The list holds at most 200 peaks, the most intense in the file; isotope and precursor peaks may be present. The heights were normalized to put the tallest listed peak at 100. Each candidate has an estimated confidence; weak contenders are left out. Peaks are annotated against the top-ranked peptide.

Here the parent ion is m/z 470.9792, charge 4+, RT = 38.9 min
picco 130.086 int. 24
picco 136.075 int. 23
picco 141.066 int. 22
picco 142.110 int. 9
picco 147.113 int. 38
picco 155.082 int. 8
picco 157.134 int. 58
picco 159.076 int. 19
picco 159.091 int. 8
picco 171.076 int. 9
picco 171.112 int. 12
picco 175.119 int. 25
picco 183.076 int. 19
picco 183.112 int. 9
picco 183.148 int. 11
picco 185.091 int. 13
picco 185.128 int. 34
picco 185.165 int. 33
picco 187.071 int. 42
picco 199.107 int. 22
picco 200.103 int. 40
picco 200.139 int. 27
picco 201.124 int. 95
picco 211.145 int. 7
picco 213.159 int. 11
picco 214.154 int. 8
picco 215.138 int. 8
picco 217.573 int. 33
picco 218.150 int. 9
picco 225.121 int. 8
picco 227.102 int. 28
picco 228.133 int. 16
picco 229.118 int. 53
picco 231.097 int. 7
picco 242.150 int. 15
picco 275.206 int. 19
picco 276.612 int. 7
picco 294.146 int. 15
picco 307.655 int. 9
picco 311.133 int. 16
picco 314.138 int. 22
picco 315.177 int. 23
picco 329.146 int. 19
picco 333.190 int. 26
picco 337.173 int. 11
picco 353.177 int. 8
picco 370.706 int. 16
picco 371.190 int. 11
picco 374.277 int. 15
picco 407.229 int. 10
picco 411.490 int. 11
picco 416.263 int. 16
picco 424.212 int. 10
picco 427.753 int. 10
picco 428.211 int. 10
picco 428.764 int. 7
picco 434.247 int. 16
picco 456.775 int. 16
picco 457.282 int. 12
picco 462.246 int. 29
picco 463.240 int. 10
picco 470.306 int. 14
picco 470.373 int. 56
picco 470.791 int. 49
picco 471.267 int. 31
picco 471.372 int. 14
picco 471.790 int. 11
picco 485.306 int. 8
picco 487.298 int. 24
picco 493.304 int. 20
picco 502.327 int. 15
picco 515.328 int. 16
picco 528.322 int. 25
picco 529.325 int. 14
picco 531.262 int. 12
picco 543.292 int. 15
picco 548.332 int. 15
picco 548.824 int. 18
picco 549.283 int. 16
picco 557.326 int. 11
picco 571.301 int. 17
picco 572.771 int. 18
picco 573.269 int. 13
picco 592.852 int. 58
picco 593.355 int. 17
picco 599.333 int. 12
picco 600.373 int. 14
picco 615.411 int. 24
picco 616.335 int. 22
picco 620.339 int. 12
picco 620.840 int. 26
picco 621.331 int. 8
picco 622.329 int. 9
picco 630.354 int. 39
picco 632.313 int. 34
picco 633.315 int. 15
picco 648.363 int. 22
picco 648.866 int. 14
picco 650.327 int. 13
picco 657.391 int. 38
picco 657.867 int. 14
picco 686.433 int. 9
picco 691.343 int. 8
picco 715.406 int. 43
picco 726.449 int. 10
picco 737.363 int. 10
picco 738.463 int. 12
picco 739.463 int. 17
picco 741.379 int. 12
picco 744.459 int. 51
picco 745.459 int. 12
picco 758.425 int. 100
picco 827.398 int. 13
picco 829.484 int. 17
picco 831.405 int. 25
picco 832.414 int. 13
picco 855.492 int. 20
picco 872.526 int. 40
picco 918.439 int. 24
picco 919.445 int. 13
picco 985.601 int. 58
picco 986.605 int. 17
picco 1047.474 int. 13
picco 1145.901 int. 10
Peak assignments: 147.113 y1, 333.190 y2, 571.301 y4, 831.405 y6, 918.439 y7, 1047.474 y8, 572.771 y9^2, 315.177 b3, 462.246 b4, 549.283 b5, 650.327 b6, 737.363 b7, 130.086 y1-NH3, 531.262 b5-H2O, 632.313 b6-H2O, 434.247 a4, 622.329 a6, 136.075 imm(Y), 159.091 imm(W), 573.269 y9^2 M+1, 633.315 b6-H2O M+1, 832.414 y6 M+1, 919.445 y7 M+1
Best hit: RTGFSTSPESPYTHWK
Reliability: 0.99
PTMs: none; Elemental formula: C85H121N23O26; Monoisotopic mass: 1879.8853 Da; Bond coverage: 11 of 15; Protein: Protein arginine N-methyltransferase 1 (Prmt1, Q9JIF0); Protein's organism: Mus musculus; Measured neutral mass: 1879.888 Da

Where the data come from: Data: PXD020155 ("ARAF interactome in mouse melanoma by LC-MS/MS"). The sample analysed here came from Mus musculus. NP40 lysis; anti-ARAF immunoprecipitation with protein-A magnetic beads; on-bead trypsin/LysC digestion; C18 StageTip desalting; nanoLC on a 50 cm C18 column; Q Exactive HF-X, data-dependent top-20 HCD, label-free. The sample: strain: NRAS-mutated mouse melanoma cells; material: cultured melanoma cells; medium: HAM F-12 with 10% fetal bovine serum; extract: anti-ARAF immunoprecipitation, on-bead tryptic digest. Digestion was done with trypsin. Instrument used: Q Exactive HF-X. Fragmentation used: HCD.